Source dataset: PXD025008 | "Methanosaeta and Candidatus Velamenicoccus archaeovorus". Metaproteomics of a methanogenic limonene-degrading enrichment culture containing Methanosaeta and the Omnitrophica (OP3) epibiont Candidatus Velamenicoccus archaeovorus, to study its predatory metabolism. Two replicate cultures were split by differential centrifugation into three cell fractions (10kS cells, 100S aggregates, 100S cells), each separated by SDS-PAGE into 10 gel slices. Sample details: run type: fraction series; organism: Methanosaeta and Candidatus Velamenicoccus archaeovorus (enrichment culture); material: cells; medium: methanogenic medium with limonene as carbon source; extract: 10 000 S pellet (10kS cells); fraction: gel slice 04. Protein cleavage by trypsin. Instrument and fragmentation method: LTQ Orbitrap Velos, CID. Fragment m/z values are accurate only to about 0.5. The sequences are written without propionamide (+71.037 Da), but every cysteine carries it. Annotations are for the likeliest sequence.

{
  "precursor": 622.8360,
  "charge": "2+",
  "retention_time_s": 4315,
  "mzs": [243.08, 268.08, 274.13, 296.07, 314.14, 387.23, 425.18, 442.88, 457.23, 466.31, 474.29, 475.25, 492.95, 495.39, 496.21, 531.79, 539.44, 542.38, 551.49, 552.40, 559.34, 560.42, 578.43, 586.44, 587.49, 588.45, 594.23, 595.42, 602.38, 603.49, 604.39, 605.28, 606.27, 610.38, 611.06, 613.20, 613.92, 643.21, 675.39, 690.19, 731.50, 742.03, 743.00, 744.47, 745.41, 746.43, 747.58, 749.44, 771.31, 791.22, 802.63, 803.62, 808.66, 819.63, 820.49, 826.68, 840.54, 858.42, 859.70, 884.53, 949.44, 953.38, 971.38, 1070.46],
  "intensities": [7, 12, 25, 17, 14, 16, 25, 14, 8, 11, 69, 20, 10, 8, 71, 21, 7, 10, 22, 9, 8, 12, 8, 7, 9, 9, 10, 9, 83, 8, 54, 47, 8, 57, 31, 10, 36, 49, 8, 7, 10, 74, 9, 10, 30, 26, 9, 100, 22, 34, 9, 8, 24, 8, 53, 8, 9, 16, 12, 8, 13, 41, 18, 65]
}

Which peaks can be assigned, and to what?
ion	m/z
y(2) +VR	274.13
y(3) +L	387.23
y(4) +S	474.29
y(5) +Q	602.38
y(6) +F	749.44
y(7) +A	820.49
y(8) +E	949.44
y(9)^2 +I	531.79
b(3) +(-17.03)-QAI	296.07
b(4) +E	425.18
b(5) +A	496.21
b(6) +F	643.21
b(7) +Q	771.31
b(8) +S	858.42
b(9) +L	971.38
b(10) +V	1070.46
y(4)-17	457.23
a(3)	268.08
precursor-18^2	613.92
y(5) isotope	603.49

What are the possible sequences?
(-17.03)-QAIEAFQSLVR - firm, 99%

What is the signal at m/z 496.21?
Ion b(5) is the peak at m/z 496.21: the first 5 residues (QAIEA), charge 1+.